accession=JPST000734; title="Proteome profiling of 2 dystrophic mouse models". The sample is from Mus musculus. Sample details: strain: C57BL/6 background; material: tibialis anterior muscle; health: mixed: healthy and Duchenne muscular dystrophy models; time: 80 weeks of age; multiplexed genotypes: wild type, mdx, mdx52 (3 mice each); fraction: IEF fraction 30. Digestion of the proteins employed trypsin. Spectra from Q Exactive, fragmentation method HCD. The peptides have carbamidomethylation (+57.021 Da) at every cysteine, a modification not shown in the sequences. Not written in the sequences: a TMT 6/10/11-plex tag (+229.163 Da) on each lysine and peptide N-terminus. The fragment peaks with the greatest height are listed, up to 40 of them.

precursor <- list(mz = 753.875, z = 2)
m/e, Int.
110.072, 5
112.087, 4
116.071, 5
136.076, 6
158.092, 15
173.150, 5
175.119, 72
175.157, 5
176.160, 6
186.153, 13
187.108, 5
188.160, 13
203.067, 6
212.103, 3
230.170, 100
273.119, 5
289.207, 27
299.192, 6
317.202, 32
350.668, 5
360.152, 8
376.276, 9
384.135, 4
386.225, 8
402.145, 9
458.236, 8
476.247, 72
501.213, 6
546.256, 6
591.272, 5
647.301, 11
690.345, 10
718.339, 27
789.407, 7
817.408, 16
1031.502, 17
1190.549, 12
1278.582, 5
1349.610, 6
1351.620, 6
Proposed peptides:
- SS(-18.01)CTAVVDVSDR, medium
- SSCT(-18.01)AVVDVSDR, very low
Source protein: Titin (Ttn, A2ASS6) | Position in protein: 6673-6684 | Observed mass: 1505.735 Da
Fragment matches, taking the likeliest candidate: 112.087 = R-NH3 immonium, 158.092 = y1-NH3, 175.119 = y1, 187.108 = internal VS, 203.067 = internal SD, 230.170 = tag ion, 273.119 = y2-NH3, 289.207 = a1, 317.202 = b1, 360.152 = y3-NH3, 386.225 = b2, 402.145 = internal S(-18.01)CTA, 458.236 = y4-H2O, 476.247 = y4, 546.256 = b3, 591.272 = y5, 647.301 = b4, 690.345 = y6, 718.339 = b5, 789.407 = y7, 817.408 = b6, 1031.502 = b8, 1190.549 = y11